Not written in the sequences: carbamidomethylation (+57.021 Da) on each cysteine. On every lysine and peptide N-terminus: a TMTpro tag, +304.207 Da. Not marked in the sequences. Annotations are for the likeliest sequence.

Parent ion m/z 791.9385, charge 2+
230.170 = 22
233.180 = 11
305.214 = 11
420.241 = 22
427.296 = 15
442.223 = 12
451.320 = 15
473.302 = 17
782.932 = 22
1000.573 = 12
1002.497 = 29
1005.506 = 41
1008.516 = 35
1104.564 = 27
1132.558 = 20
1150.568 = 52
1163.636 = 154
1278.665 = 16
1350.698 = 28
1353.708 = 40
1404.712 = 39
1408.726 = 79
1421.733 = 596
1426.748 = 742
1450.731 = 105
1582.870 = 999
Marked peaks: -
ID: not identified

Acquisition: The analysed material came from Rattus norvegicus. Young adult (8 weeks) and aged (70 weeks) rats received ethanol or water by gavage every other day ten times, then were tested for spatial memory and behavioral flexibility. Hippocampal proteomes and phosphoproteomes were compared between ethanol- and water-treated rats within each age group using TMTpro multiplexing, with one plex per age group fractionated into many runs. Digestion enzyme: trypsin. The spectra were recorded on Q Exactive HF.